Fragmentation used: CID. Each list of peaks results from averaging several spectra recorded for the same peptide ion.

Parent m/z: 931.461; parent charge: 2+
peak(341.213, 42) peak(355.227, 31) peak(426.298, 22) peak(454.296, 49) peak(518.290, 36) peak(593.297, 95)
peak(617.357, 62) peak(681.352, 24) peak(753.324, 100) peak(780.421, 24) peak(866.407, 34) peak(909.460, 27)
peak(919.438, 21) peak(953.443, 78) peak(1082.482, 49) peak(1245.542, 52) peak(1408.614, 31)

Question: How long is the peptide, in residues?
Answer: 16 amino acid residues.

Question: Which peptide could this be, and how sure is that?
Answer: VAVALYYESLC[+57.0215]PYSAR
P(correct): 99%

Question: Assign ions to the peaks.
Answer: 341.213 b(4), 355.227 internal AVAL, 426.298 a(5), 454.296 b(5), 593.297 y(5), 617.357 b(6), 753.324 y(6), 780.421 b(7), 866.407 y(7), 909.460 b(8), 953.443 y(8), 1082.482 y(9), 1245.542 y(10), 1408.614 y(11)